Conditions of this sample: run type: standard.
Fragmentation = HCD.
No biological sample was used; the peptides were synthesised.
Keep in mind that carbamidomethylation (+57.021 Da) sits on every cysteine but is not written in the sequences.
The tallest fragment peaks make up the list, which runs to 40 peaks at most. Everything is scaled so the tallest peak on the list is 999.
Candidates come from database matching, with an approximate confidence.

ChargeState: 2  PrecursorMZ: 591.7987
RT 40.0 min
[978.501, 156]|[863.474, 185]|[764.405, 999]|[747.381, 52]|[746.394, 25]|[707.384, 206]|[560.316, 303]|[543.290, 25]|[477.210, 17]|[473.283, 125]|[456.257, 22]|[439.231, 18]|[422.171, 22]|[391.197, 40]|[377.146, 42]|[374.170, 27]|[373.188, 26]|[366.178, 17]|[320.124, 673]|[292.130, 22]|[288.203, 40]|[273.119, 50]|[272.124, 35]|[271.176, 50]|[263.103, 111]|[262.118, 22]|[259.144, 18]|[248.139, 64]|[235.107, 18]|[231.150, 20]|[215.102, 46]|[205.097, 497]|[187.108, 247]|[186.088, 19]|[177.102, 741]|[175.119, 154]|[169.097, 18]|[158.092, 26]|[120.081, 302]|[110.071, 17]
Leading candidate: GFDVGFSGQLR
Probability: 99%
Modifications: none; Formula: C53H79N15O16; Cleavages seen: 8 of 10; Precursor neutral mass: 1181.583 Da
Annotation: 120.081: immonium F, 158.092: y1-NH3, 175.119: y1, 177.102: a2, 186.088: internal GQ, 187.108: internal DV-CO, 205.097: b2, 215.102: internal DV, 235.107: internal FS, 263.103: internal FD, 271.176: y2-NH3, 272.124: internal DVG, 273.119: internal SGQ, 288.203: y2, 292.130: a3, 320.124: b3, 391.197: internal VGFS, 456.257: y4-NH3, 473.283: y4, 543.290: y5-NH3, 560.316: y5, 707.384: y6, 746.394: y7-H2O, 747.381: y7-NH3, 764.405: y7, 863.474: y8, 978.501: y9